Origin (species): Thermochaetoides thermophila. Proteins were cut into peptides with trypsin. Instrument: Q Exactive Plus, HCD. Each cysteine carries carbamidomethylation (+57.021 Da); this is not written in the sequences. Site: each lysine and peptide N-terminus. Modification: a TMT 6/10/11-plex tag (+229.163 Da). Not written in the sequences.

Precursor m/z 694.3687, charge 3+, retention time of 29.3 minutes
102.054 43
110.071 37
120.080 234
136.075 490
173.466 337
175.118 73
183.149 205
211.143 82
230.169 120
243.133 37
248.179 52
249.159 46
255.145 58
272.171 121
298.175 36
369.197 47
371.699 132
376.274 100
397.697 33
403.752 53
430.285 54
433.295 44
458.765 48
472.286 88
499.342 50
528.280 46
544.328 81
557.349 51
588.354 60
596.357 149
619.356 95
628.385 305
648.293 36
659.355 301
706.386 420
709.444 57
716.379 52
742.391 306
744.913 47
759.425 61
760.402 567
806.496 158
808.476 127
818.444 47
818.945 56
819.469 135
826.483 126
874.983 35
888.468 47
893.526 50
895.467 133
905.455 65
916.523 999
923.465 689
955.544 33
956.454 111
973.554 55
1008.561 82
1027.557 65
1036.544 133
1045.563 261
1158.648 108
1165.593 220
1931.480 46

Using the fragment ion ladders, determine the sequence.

The precursor has m/z 694.3687 and charge 3+, which gives a neutral mass of 2080.084 Da.

y series, C-terminal residue first, counted from water plus a proton (19.018):
y1 175.118: +156.100 = R
y2 272.171: +97.053 = P
y4 472.286: +200.115 = a gap that could be L/I + S, or T + V
y5 619.356: +147.070 = F
y6 706.386: +87.030 = S
y7 819.469: +113.083 = L/I
y8 916.523: +97.054 = P
y9 1045.563: +129.040 = E
y10 1158.648: +113.085 = L/I
Going from the last y ion to the whole peptide (MH+): 922.44 = a gap, not read here

b series from the N-terminal end, starting value H+ (1.007):
b2 430.285: +429.278 = a gap that could be L/I + S, or T + V, after taking off the terminal +229.16
b3 544.328: +114.043 = N
b4 659.355: +115.027 = D
b5 760.402: +101.047 = T
b6 923.465: +163.063 = Y
b7 1036.544: +113.079 = L/I
b8 1165.593: +129.049 = E

That gives <429.278>NDTYLEPLSF<200.115>PR; these steps do not settle the rest. L stands for leucine or isoleucine, which have the same mass.

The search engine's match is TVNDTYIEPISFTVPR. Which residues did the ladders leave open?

429.278 Da is (tmt)-TV, whose residues add up to 429.279.
200.115 Da is TV, whose residues add up to 200.116.
Peptide mass: 2080.104 Da (calculated).

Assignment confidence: high, 90%
Ion assignments: {"y8": 916.523, "b6": 923.465, "b5": 760.402, "immonium Y": 136.075, "y6": 706.386, "b5-18": 742.391, "b4": 659.355, "y9": 1045.563, "immonium F": 120.080, "b8": 1165.593, "int. PI-28": 183.149, "y7": 819.469, "b7": 1036.544, "a6": 895.467, "y2": 272.171, "tag ion": 230.169, "y10": 1158.648, "y5": 619.356, "y4": 472.286, "int. PI": 211.143, "b3": 544.328, "y1": 175.118, "y9-18": 1027.557, "b6-18": 905.455, "y2-17": 255.145, "b2": 430.285, "y8(2+)": 458.765, "immonium E": 102.054, "int. IE": 243.133, "int. PIS": 298.175}